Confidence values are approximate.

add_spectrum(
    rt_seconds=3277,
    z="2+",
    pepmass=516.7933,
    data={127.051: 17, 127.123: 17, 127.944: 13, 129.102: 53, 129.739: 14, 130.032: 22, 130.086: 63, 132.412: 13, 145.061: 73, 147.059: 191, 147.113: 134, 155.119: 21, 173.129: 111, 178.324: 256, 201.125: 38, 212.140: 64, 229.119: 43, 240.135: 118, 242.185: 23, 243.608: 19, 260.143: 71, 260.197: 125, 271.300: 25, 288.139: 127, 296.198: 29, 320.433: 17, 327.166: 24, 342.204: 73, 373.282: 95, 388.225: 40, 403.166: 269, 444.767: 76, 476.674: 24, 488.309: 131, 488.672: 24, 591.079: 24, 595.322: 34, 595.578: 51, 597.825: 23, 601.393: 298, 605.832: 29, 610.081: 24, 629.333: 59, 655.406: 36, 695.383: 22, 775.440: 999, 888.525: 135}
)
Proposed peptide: GSIC[Propionamide]LDILK
Confidence: 0.99
Other contenders: nothing close
Precursor error: +3.4 ppm; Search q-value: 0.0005; Precursor neutral mass: 1031.572 Da
Fragment matches:
mz,ion
147.113,y1
260.197,y2
373.282,y3
488.309,y4
601.393,y5
775.440,y6
388.225,y6²⁺
888.525,y7
444.767,y7²⁺
145.061,b2
129.102,y1-H2O
130.086,y1-NH3
242.185,y2-H2O
127.051,b2-H2O
240.135,b3-H2O
173.129,internal SI-CO
201.125,internal SI
229.119,internal LD
260.143,internal IC[Propionamide]-CO
288.139,internal IC[Propionamide]
342.204,internal LDI
403.166,internal C[Propionamide]LD

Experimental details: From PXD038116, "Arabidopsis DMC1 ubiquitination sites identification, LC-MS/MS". Conditions of this sample: organism: Arabidopsis thaliana; material: recombinant DMC1 protein purified from Escherichia coli; treatment: in vitro ubiquitination assay. The digesting enzyme was trypsin. Spectrometer: Orbitrap Fusion Lumos.